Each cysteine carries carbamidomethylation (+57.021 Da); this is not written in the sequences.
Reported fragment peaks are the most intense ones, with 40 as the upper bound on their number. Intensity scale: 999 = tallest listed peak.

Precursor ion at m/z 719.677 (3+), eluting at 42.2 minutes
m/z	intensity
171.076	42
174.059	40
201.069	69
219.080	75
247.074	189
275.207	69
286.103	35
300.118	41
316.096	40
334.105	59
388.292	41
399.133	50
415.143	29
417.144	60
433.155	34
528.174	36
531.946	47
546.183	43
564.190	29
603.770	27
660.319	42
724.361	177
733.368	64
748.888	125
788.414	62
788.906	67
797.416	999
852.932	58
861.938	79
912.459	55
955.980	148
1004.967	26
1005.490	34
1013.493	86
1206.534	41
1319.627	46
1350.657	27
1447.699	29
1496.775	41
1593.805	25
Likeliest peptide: MDSTEPPYSEARFEEIKK [90%]
Mods: none; Chemical formula: C94H145N23O33S; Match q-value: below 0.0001; Order taken from the database: P7-E15
Fragment ions: 275.21: y2; 388.29: y3; 1496.78: y12; 748.89: y12++; 1593.81: y13; 797.42: y13++; 861.94: y14++; 912.46: y15++; 955.98: y16++; 1013.49: y17++; 247.07: b2; 334.11: b3; 564.19: b5; 788.41: y13-H2O++; 788.91: y13-NH3++; 852.93: y14-H2O++; 1004.97: y17-NH3++; 316.10: b3-H2O; 417.14: b4-H2O; 546.18: b5-H2O; 219.08: a2; 433.16: internal DSTE

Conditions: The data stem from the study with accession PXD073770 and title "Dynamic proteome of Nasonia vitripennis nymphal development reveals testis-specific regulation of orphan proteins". Sample source (organism): Nasonia vitripennis. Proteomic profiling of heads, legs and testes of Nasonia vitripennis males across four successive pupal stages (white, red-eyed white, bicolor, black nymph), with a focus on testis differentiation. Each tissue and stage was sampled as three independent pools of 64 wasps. Digested with trypsin. Mass spectrometer: Q Exactive HF.